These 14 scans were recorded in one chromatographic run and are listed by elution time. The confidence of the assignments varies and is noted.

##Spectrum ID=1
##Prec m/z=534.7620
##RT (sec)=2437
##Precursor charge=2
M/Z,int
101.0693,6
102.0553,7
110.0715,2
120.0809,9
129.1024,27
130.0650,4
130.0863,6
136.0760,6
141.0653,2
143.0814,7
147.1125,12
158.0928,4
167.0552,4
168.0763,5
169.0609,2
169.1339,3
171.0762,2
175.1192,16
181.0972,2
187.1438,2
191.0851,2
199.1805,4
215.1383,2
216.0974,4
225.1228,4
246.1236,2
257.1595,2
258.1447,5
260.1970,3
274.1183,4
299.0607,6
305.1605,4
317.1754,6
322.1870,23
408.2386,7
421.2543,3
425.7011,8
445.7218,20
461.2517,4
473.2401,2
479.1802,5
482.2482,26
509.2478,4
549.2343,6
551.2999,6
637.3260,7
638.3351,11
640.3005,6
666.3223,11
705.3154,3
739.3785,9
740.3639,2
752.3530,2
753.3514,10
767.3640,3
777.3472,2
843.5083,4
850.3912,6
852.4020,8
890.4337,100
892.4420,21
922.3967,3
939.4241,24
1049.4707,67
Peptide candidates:
1) KSFDEWQK with an M+1 precursor, probable, 90%
Modifications: none | Explained intensity: 19% | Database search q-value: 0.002
Marked peaks: y1-H2O 129.1024 | y7 939.4241 | y1 147.1125 | Imm-F 120.0809 | y6 852.4020 | Imm-E 102.0553 | y1-NH3 130.0863 | y2-NH3 258.1447 | y3 461.2517 | y7-NH3 922.3967 | y5 705.3154 | y2-H2O 257.1595

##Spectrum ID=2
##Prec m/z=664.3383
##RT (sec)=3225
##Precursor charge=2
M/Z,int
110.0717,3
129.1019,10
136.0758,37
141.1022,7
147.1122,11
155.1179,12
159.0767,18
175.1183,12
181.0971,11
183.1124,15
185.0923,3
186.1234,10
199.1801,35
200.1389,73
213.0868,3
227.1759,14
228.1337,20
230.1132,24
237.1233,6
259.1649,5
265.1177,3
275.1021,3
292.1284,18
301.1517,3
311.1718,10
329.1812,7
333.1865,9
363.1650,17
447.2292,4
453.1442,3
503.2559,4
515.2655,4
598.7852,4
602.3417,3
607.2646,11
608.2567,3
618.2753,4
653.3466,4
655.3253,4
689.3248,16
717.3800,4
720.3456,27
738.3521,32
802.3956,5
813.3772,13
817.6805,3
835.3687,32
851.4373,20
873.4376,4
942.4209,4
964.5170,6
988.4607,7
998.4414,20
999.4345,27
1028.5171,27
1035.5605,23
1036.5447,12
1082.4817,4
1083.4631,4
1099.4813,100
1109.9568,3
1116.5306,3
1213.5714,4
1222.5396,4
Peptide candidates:
1) ILTGEC[Carbamidomethyl]YELTK with an M+1 precursor, probable, 95%
Modifications: carbamidomethylation on C6 | Explained intensity: 19% | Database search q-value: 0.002
Marked peaks: Imm-Y 136.0758 | a2 199.1801 | y8 999.4345 | b2 227.1759 | y6 813.3772 | y1 147.1122 | y1-H2O 129.1019 | y9-H2O 1082.4817 | y7 942.4209 | y10 1213.5714 | y9-NH3 1083.4631 | y5 653.3466

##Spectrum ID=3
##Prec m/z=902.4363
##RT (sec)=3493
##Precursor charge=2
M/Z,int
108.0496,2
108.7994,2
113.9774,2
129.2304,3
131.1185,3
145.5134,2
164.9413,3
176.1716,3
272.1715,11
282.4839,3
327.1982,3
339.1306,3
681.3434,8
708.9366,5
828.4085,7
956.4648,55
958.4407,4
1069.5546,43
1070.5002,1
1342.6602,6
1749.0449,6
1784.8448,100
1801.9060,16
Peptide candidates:
1) QGSTSC[Carbamidomethyl]ILGAFGTHNPR with an M+1 precursor, probable, 90%
Modifications: carbamidomethylation on C6 | Explained intensity: 46% | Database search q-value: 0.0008
Marked peaks: y9 956.4648 | y10 1069.5546 | y2 272.1715 | y6 681.3434 | y7 828.4085 | y12 1342.6602 | b10-NH3 958.4407

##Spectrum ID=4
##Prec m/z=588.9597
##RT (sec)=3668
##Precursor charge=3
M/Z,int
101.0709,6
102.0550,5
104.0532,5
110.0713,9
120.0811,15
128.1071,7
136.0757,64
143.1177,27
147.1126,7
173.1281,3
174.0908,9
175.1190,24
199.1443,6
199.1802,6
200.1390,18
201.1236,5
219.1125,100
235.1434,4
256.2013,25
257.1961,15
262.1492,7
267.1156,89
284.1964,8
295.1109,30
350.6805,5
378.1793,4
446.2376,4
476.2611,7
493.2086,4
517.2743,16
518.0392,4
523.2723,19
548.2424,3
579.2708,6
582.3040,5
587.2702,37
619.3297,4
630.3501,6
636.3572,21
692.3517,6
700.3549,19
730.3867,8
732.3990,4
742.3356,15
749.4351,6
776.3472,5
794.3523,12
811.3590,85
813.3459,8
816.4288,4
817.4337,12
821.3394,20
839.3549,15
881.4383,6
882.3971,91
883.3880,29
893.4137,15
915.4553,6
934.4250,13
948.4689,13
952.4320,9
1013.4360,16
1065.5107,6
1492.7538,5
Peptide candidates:
1) [Acetyl]-ATDHGVESILIGM[Oxidation]AHR, unlikely, 25%
Marked peaks: a8 811.3590 | y5 587.2702 | y1 175.1190 | y6-CH4SO 636.3572 | b8-H2O 821.3394 | y5-CH4SO 523.2723 | y6 700.3549 | b8 839.3549 | b9-H2O 934.4250 | Imm-H 110.0713 | b9 952.4320 | y7-CH4SO 749.4351 | b10 1065.5107 | Imm-M 104.0532 | Imm-E 102.0550 | y6++ 350.6805

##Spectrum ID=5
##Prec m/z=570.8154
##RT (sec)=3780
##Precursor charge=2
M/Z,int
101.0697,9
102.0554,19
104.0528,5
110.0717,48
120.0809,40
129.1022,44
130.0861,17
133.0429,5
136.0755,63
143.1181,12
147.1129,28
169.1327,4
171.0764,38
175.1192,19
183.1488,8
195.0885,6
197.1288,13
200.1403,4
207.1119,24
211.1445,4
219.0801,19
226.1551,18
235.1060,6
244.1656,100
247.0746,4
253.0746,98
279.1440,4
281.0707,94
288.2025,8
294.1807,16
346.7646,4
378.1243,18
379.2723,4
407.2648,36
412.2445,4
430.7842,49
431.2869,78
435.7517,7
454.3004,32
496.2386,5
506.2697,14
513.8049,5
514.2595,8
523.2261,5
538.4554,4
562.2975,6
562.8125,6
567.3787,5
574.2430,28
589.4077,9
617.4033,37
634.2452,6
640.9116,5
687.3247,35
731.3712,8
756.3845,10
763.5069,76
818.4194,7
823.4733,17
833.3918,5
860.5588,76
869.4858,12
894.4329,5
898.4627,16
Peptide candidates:
1) C[Pyro-carbamidomethyl]HPPVLPLPK, likely, 75%
Marked peaks: y2 244.1656 | a2 253.0746 | b2 281.0707 | y8 860.5588 | y7 763.5069 | y8++ 430.7842 | Imm-H 110.0717 | y1-H2O 129.1022 | int(PPVLPL) 617.4033 | int(PPVL) 407.2648 | b6 687.3247 | y4 454.3004 | b5 574.2430 | y1 147.1129 | b3 378.1243 | y2-H2O 226.1551 | y1-NH3 130.0861 | int(PPV) 294.1807 | int(PV) 197.1288 | int(LP-CO) 183.1488 | precursor-NH3++ 562.2975 | y5 567.3787 | int(LP) 211.1445 | int(PV-CO) 169.1327

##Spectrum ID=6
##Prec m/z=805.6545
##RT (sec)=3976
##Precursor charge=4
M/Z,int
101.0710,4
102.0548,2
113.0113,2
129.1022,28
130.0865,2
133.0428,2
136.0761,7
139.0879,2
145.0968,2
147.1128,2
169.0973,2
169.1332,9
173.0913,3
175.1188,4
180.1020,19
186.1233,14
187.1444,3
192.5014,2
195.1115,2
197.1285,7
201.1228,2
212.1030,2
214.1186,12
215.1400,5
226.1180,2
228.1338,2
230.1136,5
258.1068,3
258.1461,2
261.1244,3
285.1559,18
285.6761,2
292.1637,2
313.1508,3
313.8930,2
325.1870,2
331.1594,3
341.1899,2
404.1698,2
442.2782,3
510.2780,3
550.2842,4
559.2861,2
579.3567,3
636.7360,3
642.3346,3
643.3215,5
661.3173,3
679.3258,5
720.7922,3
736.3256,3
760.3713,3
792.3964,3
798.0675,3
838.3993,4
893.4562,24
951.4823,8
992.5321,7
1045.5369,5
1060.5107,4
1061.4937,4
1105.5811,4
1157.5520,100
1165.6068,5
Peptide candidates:
1) LM[Oxidation]GTC[Carbamidomethyl]PVKEPVLTQEAYKPPNLC[Carbamidomethyl]QLC[Carbamidomethyl]R with an M+1 precursor, probable, 85%
Modifications: oxidation on M2, carbamidomethylation on C5, carbamidomethylation on C23 and carbamidomethylation on C26 | Explained intensity: 37% | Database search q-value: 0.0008 | Protein match: Uncharacterized protein (CG2164, Q8IMJ2) | Taxon: Drosophila melanogaster
Marked peaks: y9 1157.5520 | Imm-Y 136.0761 | b2-CH4SO 197.1285 | y17++ 1045.5369 | y10++ 643.3215 | y1 175.1188 | Imm-Q 101.0710 | y8 1060.5107 | y12++ 760.3713 | b2 261.1244 | y5 736.3256 | int(PNL) 325.1870 | Imm-E 102.0548 | Imm-C(cam) 133.0428

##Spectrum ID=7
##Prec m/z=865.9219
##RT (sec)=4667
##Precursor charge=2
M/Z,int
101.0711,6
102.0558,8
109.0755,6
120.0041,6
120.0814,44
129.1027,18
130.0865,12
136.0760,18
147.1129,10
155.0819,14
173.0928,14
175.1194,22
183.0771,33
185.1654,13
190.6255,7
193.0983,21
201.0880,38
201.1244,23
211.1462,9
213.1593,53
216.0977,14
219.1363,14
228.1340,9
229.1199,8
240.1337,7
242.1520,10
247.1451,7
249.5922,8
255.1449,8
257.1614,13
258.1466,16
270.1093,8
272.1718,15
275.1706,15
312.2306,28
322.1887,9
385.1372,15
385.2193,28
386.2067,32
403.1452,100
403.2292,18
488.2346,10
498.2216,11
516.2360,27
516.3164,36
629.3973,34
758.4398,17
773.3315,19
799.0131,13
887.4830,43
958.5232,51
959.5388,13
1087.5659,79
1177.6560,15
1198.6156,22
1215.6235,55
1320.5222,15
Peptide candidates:
1) [Acetyl]-ASSDLQEAEELLQQK, probable, 85%
Modifications: acetylation on the N-terminus | Explained intensity: 66% | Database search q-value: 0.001 | Protein match: Male fertility factor kl3 (kl-3, A8Y5B7) | Taxon: Drosophila melanogaster
Marked peaks: b4 403.1452 | y9 1087.5659 | y10 1215.6235 | y8 958.5232 | y7 887.4830 | b2 201.0880 | y4 516.3164 | y5 629.3973 | b2-H2O 183.0771 | y3-NH3 386.2067 | y3-H2O 385.2193 | b5 516.2360 | int(DL-CO) 201.1244 | b7 773.3315 | y3 403.2292 | y1-H2O 129.1027 | y6 758.4398 | y2-NH3 258.1466 | b4-H2O 385.1372 | y2 275.1706 | a2 173.0928 | y2-H2O 257.1614 | y1-NH3 130.0865 | b5-H2O 498.2216 | int(LQ) 242.1520 | y1 147.1129 | a5 488.2346 | Imm-E 102.0558 | int(DL) 229.1199 | b3-H2O 270.1093 | Imm-Q 101.0711

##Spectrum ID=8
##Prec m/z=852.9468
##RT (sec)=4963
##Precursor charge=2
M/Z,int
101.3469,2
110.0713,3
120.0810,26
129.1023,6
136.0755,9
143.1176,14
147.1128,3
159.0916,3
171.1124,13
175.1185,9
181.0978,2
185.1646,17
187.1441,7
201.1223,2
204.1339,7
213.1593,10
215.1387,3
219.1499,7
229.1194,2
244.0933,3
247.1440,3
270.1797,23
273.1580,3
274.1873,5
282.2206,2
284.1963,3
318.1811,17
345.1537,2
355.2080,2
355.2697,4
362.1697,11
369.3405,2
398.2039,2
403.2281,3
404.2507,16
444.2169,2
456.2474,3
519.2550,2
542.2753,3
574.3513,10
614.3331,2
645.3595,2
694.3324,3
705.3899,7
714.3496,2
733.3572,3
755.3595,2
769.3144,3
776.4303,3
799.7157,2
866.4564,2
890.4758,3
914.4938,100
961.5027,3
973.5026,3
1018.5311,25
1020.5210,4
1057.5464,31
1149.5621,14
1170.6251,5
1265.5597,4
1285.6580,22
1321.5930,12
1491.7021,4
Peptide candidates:
1) VLGLGDMGANAMGISLGK with an M+1 precursor, confident, 99%
Modifications: none | Explained intensity: 29% | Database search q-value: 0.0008 | Protein match: Malic enzyme like-2, isoform A (Menl-2, A1ZAF6) | Taxon: Drosophila melanogaster
Marked peaks: y11 1018.5311 | b3 270.1797 | a2 185.1646 | y4 404.2507 | y12 1149.5621 | y6 574.3513 | b2 213.1593 | y2 204.1339 | y7 705.3899 | y1-H2O 129.1023 | y16 1491.7021 | y1 147.1128 | y10 961.5027 | y9 890.4758 | int(LGL) 284.1963 | y8 776.4303

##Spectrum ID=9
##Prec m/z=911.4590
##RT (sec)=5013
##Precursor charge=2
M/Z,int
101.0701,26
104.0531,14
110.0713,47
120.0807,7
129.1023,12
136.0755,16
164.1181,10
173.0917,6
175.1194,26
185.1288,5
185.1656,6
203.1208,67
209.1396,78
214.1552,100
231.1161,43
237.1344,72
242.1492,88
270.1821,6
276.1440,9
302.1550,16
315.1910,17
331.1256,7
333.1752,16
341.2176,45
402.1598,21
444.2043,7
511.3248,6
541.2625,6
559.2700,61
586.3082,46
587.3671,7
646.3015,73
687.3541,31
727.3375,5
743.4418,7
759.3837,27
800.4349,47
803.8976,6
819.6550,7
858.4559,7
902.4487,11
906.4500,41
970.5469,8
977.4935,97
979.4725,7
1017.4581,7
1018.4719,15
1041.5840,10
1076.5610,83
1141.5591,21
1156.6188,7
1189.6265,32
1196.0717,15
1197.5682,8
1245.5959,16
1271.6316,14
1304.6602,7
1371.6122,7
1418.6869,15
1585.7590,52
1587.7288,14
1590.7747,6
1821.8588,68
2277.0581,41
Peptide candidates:
1) MVATNDIVAFLSPEGEK with an M+1 precursor, confident, 99%
Modifications: none | Explained intensity: 40% | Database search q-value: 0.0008 | Protein match: Dynein heavy chain at 16F (Dhc16F, Q9VWZ3) | Taxon: Drosophila melanogaster
Marked peaks: y9 977.4935 | y10 1076.5610 | y6 646.3015 | a2 203.1208 | y5 559.2700 | b2 231.1161 | y8 906.4500 | y11 1189.6265 | y7 759.3837 | int(ATND) 402.1598 | b3 302.1550 | b12-NH3 1245.5959 | y3 333.1752 | Imm-M 104.0531 | y1-H2O 129.1023 | precursor-NH3++ 902.4487 | y4-H2O 444.2043 | y12 1304.6602 | Imm-F 120.0807 | int(TND) 331.1256 | y15 1590.7747 | y5-H2O 541.2625 | b7-H2O 727.3375

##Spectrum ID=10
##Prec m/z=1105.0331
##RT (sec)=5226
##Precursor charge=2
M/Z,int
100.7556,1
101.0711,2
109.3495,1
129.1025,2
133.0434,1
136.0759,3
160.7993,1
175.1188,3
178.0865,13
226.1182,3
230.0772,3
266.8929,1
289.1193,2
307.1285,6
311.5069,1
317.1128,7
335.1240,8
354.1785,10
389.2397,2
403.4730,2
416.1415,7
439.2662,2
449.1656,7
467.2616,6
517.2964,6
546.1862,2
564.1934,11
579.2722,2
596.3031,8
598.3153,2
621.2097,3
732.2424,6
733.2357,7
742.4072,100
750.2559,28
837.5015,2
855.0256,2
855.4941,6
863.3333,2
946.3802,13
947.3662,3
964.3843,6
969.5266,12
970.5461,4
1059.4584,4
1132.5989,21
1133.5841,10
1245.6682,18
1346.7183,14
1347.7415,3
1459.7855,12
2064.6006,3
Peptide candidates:
1) [Acetyl]-YENDGELTLYNIPQQLEK, probable, 85%
Modifications: acetylation on the N-terminus | Explained intensity: 86% | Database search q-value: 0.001 | Protein match: MIP05510p (CG12973, Q9VP43) | Taxon: Drosophila melanogaster
Marked peaks: y6 742.4072 | b6 750.2559 | y9 1132.5989 | y10 1245.6682 | y11 1346.7183 | b8-H2O 946.3802 | a1 178.0865 | y8 969.5266 | b4 564.1934 | int(PQQ) 354.1785 | b2 335.1240 | int(PQQLE) 596.3031 | b2-H2O 317.1128 | b6-NH3 733.2357 | b3 449.1656 | int(ENDG) 416.1415 | a2 307.1285 | y7 855.4941 | int(IPQQ) 467.2616 | b8 964.3843 | b6-H2O 732.2424 | y4 517.2964 | b9-H2O 1059.4584 | int(PQ) 226.1182 | b5 621.2097 | b8-NH3 947.3662 | int(ND) 230.0772 | Imm-Y 136.0759 | b7 863.3333 | b4-H2O 546.1862 | y3 389.2397 | y1-H2O 129.1025 | Imm-Q 101.0711

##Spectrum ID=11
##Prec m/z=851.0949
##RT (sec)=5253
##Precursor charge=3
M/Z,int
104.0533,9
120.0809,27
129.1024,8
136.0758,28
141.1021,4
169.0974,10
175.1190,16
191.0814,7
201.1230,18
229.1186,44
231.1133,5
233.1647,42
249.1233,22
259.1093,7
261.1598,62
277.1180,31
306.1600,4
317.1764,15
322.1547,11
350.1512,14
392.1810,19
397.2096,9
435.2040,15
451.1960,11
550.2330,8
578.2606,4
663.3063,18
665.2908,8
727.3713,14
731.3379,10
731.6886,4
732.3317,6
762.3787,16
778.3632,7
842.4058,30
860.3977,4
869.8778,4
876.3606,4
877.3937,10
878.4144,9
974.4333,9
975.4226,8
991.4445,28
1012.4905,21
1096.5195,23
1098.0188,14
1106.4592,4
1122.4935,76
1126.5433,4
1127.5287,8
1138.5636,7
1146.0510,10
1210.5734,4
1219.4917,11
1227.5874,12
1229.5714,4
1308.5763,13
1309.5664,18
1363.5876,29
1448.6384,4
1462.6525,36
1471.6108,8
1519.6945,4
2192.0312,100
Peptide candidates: not identified

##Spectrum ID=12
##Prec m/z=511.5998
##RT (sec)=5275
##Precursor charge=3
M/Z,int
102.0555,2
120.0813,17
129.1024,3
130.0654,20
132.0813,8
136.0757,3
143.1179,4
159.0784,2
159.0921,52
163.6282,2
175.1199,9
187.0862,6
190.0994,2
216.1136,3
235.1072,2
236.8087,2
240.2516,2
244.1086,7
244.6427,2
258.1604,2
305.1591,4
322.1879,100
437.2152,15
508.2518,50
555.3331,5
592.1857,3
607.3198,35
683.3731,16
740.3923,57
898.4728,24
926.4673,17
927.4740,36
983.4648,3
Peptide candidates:
1) [Acetyl]-LRELEGWVADFR, likely, 75%
Marked peaks: y2 322.1879 | b6 740.3923 | Imm-W 159.0921 | y4 508.2518 | y5 607.3198 | a7 898.4728 | Imm-F 120.0813 | b7 926.4673 | b5 683.3731 | y3 437.2152 | y1 175.1199 | int(GW) 244.1086 | y2-NH3 305.1591 | int(GW-CO) 216.1136 | Imm-E 102.0555

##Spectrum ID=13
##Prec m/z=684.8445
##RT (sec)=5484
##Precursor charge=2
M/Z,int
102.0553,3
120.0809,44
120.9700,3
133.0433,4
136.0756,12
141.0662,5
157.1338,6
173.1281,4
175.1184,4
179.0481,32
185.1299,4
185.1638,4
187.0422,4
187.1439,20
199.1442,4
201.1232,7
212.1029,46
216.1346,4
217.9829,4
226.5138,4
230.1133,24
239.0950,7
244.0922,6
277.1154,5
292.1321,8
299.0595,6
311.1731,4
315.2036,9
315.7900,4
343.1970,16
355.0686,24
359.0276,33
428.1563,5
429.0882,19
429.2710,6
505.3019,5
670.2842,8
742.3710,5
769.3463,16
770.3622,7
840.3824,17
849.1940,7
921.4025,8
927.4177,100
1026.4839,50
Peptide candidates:
1) GTALVSAVLENIC[Carbamidomethyl] with a sodium ion in place of a proton (+21.982 Da) (unlocalised), probable, 90%
Protein match: Dynein heavy chain at 16F (Dhc16F, Q9VWZ3) | Taxon: Drosophila melanogaster
Marked peaks: y8 927.4177 | y9 1026.4839 | b3-H2O 212.1029 | y1 179.0481 | b3 230.1133 | y7 840.3824 | y6 769.3463 | b4 343.1970 | a4 315.2036 | y2 292.1321 | y5 670.2842 | int(AL-CO) 157.1338 | b2-H2O 141.0662 | Imm-C(cam) 133.0433 | int(AL) 185.1299

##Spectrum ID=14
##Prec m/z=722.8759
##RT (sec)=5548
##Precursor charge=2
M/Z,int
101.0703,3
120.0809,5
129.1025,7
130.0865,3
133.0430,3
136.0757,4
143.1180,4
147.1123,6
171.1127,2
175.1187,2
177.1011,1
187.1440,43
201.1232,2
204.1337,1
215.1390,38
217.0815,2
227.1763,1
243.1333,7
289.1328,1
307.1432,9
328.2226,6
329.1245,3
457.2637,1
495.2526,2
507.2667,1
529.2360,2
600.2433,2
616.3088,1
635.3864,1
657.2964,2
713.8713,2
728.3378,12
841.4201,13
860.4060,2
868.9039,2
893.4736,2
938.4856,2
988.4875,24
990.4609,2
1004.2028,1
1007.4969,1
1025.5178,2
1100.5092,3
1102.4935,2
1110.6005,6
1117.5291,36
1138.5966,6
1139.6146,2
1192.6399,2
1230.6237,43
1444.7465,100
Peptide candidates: unidentified

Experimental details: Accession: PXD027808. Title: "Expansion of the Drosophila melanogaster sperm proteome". Organism of origin: Drosophila melanogaster. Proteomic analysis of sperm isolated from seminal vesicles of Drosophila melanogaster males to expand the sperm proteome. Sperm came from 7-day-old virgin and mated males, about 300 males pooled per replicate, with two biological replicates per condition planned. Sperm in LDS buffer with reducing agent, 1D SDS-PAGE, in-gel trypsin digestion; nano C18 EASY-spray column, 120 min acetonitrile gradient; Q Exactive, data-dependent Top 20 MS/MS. Sample details: strain: w1118; material: sperm from seminal vesicles; time: 7 days old; medium: cornmeal medium. Protein cleavage by trypsin. Mass spectrometer used: Q Exactive.